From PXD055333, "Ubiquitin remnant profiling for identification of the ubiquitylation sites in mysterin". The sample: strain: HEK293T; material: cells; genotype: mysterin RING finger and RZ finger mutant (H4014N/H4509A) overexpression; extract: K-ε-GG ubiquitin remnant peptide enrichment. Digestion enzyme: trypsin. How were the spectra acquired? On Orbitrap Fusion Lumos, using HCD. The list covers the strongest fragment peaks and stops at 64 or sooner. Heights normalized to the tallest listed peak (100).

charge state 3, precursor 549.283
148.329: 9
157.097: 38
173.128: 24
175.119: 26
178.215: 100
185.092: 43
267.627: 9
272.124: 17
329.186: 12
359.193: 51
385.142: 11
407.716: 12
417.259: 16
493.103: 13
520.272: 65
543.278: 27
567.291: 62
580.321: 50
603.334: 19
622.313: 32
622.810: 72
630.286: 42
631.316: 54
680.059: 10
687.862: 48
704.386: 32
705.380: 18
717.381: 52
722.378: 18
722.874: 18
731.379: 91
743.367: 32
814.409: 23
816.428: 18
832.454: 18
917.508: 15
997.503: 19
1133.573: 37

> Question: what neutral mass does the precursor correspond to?
It comes to 1644.827 Da, via (m/z − 1.00728) × 3.

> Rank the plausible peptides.
SPSLQSETVHYK[+114.0429]R
Confidence in the match: 0.99

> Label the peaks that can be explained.
157.10 a2
175.12 y1
185.09 b2
272.12 b3
329.19 internal-SLQ
359.19 y4++
417.26 y2
520.27 y12+++
543.28 precursor-H2O+++
567.29 y8++
580.32 y3
622.31 y9-H2O++
622.81 y9-NH3++
631.32 y9++
687.86 y10++
717.38 y4
722.38 y11-H2O++
722.87 y11-H2O++ M+1
731.38 y11++
917.51 y6
1133.57 y8